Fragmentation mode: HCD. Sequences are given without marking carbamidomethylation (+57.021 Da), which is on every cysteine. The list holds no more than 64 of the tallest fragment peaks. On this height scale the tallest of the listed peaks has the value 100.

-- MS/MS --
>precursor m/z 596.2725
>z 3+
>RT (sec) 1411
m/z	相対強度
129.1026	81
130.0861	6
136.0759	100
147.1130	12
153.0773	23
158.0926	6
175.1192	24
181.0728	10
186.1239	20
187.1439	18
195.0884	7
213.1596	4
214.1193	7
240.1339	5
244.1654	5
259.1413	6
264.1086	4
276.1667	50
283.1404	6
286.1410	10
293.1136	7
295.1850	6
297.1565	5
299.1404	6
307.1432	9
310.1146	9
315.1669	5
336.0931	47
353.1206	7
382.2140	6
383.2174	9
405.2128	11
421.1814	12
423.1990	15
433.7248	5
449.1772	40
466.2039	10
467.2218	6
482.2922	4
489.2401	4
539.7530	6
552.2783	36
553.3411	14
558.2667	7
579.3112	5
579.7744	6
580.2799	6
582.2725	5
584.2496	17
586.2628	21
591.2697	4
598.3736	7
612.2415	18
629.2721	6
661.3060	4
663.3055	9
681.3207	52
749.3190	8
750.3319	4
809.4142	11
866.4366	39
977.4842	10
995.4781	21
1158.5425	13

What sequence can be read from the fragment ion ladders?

Given a precursor m/z of 596.2725 and a charge of 3+, the neutral mass equals 1785.796 Da.

Series: y; read from: C-terminus; start: water plus a proton (19.018):
y1 175.1192: +156.1014 = R
y2 276.1667: +101.0475 = T
y3 405.2128: +129.0461 = E
y4 552.2783: +147.0655 = F
y5 681.3207: +129.0424 = E
y6 809.4142: +128.0935 = K
y7 866.4366: +57.0224 = G
y8 995.4781: +129.0415 = E
y9 1158.5425: +163.0644 = Y
Step from the final y ion to the whole peptide (MH+): 628.26 = a stretch of undetermined residues

b ladder, read from the N-terminal end, beginning with a proton (1.007):
b1 181.0728: +180.0655 = H with the terminal +43.01
b3 353.1206: +172.0478 = a mass that would fit D + G
b4 466.2039: +113.0833 = L/I
b5 629.2721: +163.0682 = Y

These steps get as far as (+43.01)-H<gap 172.0478>LYYEGKEFETR, leaving the gaps open. I and L are not distinguished.

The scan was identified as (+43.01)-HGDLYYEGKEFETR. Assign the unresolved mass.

GD accounts for the 172.0478 gap (calc. 172.048).
Calculated mass 1785.796 Da; observed 1785.796 Da.

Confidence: 99%
Identified fragments: {"175.12": "y(1) +R", "276.17": "y(2) +T", "405.21": "y(3) +E", "552.28": "y(4) +F", "681.32": "y(5) +E", "809.41": "y(6) +K", "866.44": "y(7) +G", "433.72": "y(7)^2", "995.48": "y(8) +E", "1158.54": "y(9) +Y", "579.77": "y(9)^2", "661.31": "y(10)^2 +Y", "181.07": "b(1) +(+43.01)-H", "353.12": "b(3) +GD", "466.20": "b(4) +L", "629.27": "b(5) +Y", "158.09": "y(1)-NH3", "259.14": "y(2)-NH3", "663.31": "y(5)-H2O", "489.24": "y(8)-H2O^2", "153.08": "a(1)", "186.12": "internal GK", "286.14": "internal GDL", "293.11": "internal YE", "297.16": "internal EGK-H2O", "315.17": "internal EGK", "136.08": "immonium Y", "580.28": "y(9)^2 M+1"}